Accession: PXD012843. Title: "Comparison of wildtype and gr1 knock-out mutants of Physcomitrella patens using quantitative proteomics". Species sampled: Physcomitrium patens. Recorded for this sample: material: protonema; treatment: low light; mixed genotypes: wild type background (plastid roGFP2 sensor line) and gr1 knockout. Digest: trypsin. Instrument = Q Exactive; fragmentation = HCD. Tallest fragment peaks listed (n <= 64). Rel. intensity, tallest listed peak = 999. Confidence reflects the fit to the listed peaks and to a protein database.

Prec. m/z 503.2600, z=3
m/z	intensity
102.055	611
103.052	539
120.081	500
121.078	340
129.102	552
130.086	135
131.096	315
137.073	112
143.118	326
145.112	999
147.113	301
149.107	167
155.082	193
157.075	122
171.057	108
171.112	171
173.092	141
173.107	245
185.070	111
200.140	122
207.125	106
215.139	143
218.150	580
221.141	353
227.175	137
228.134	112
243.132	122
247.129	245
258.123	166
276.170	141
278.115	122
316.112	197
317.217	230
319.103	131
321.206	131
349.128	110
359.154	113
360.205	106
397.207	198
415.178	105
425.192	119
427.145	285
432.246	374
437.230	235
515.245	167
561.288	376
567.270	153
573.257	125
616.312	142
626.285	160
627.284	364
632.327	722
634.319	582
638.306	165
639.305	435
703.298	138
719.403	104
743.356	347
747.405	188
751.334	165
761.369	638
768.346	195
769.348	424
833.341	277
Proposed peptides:
  FKETAGIEAEDVAK | very high
Calculated monoisotopic mass: 1506.7566 Da
Precursor mass error: +1.0 ppm
Intensity explained: 41%
Bonds covered: 9 of 13
Protein: Glycine cleavage system P protein (LOC112293875, A9RLL8)
Position in protein: 893-906
Stretches of unproven order: F1-K2, E3-G6
Interpreted peaks:
imm E 102.055
imm F 120.081
y1-H2O+ 129.102
y1-NH3+ 130.086
y1+ 147.113
y2-H2O+ 200.140
y2+ 218.150
b2+ 276.170
int(AED) 316.112
y3+ 317.217
int(ETAG) 359.154
y4+ 432.246
y5+ 561.288
b6-H2O+ 616.312
y6+ 632.327
b6+ 634.319
y7-H2O+ 743.356
b7+ 747.405
y7+ 761.369